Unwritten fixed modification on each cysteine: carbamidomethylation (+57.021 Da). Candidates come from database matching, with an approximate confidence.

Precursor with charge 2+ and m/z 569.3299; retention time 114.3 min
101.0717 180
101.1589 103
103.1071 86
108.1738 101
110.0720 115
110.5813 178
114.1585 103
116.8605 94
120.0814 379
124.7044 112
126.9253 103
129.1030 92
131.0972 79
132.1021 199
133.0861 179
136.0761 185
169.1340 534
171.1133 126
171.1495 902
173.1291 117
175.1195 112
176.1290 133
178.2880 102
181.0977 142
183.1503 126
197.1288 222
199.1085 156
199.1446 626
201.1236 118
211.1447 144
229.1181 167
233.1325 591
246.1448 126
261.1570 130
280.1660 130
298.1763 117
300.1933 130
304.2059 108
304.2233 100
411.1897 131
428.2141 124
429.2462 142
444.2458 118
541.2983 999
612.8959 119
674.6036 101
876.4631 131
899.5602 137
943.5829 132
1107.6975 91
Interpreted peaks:
132.10 y1
246.14 y2
444.25 y4
541.30 y5
199.14 b2
300.19 b3
229.12 y2-NH3
171.15 a2
280.17 internal-VTP-H2O
298.18 internal-VTP
Top hit: VVTPLSPPTNL, probability 99%
Chemical formula: C52H88N12O16
Precursor mass error: +1.0 ppm
Explained intensity: 36%
Bonds covered: 6 of 10
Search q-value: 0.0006
Residues whose order the peaks leave open: P4-S6, P8-T9

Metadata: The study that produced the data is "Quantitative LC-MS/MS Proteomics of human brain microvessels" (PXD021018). Origin (species): Homo sapiens. The sample: material: brain microvessels; extract: tryptic peptides (FASP). The peptides come from proteins digested with trypsin. Recorded with HCD fragmentation (instrument: Q Exactive HF).